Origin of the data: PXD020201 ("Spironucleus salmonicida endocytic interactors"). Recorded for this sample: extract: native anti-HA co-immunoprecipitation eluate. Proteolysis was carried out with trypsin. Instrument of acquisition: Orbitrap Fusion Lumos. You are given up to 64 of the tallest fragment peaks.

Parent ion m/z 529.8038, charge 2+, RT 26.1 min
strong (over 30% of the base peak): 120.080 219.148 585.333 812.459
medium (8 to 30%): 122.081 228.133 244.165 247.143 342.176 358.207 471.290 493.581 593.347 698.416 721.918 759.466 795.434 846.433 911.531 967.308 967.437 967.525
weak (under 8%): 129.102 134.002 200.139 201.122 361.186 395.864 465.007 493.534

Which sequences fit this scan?
FVNLNINPK
Reliability: 0.99
Not ruled out: none

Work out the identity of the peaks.
120.08 = F immonium, 129.10 = y1-H2O, 200.14 = internal-NL-CO, 219.15 = a2, 228.13 = internal-NL, 244.17 = y2, 247.14 = b2, 342.18 = internal-NLN, 358.21 = y3, 361.19 = b3, 471.29 = y4, 585.33 = y5, 698.42 = y6, 795.43 = y7-NH3, 812.46 = y7, 911.53 = y8

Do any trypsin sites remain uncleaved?
None present.